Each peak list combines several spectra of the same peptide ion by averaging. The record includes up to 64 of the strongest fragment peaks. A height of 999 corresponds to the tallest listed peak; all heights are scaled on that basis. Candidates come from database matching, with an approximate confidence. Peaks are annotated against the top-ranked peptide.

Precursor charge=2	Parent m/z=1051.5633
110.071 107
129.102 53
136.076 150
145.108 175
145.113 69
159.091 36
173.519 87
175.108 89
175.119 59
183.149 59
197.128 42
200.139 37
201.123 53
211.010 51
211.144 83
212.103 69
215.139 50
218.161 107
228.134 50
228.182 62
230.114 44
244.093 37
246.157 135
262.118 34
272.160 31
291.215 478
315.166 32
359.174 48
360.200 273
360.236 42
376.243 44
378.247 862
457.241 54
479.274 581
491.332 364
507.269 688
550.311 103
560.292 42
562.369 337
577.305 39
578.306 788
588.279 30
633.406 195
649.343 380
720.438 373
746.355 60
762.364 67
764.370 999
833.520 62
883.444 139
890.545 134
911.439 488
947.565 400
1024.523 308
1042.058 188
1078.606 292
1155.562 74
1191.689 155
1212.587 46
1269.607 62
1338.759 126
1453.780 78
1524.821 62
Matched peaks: 291.215 y1 | 378.247 y2 | 491.332 y3 | 562.369 y4 | 633.406 y5 | 720.438 y6 | 833.520 y7 | 890.545 y8 | 947.565 y9 | 1078.606 y10 | 1191.689 y11 | 1338.759 y12 | 1453.780 y13 | 1524.821 y14 | 246.157 b1 | 360.200 b2 | 507.269 b3 | 578.306 b4 | 649.343 b5 | 764.370 b6 | 911.439 b7 | 1024.523 b8 | 1155.562 b9 | 1212.587 b10 | 1269.607 b11 | 360.236 y2-18 | 560.292 b4-18 | 746.355 b6-18 | 218.161 a1 | 479.274 a3 | 550.311 a4 | 883.444 a7 | 201.123 IS internal | 212.103 SAA-18 internal | 228.134 GGI internal | 230.114 SAA internal | 262.118 NF internal | 272.160 ISA internal | 315.166 GGIS internal | 359.174 LMGG internal | 145.108 tag ion
Proposed sequence: (itraq4)-TNFAADFLMGGISAAISK(itraq4) (0.99)
Modified residues: an iTRAQ 4-plex tag on the N-terminus and an iTRAQ 4-plex tag on K18
Molecular formula: C89[13C]6H152N22[15N]2O27S
Calculated mass: 2101.1121 Da
Explained intensity: 87%

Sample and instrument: The sample was sourced from Plasmodium falciparum. MS/MS fragmentation: HCD.